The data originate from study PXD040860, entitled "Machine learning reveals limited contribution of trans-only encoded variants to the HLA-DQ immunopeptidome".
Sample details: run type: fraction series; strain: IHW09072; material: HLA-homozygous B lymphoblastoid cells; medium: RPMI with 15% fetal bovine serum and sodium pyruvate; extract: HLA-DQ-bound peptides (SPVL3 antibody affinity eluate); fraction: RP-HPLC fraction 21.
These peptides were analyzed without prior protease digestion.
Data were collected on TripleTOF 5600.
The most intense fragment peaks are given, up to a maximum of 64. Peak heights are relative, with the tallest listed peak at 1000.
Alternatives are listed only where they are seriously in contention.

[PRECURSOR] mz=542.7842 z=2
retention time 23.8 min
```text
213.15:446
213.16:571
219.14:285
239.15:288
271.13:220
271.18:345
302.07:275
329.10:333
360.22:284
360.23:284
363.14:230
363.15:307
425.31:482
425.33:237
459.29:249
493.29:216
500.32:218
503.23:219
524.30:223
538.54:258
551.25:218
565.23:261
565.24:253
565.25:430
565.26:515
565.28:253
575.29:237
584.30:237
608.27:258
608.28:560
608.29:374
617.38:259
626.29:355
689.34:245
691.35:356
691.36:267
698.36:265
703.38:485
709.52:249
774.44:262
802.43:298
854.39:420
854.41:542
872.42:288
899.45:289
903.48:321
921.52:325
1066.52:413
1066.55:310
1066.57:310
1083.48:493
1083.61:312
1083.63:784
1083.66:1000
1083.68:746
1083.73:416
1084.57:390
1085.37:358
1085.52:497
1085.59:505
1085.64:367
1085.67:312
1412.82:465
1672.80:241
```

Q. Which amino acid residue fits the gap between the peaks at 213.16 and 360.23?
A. The gap is 147.07, which matches phenylalanine (F), residue mass 147.07.

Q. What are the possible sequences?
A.
#1 IVFVGTGQTY | 99%

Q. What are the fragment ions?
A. 213.16 (b2) | 360.23 (b3) | 459.29 (b4) | 551.25 (y5-H2O) | 608.27 (y6-H2O) | 617.38 (b6) | 626.29 (y6) | 802.43 (b8) | 854.41 (y8-H2O) | 872.42 (y8) | 903.48 (b9) | 1084.57 (prec)

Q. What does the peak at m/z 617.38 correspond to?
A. The signal at m/z 617.38 is annotated b6: the first 6 residues (IVFVGT), charge 1+.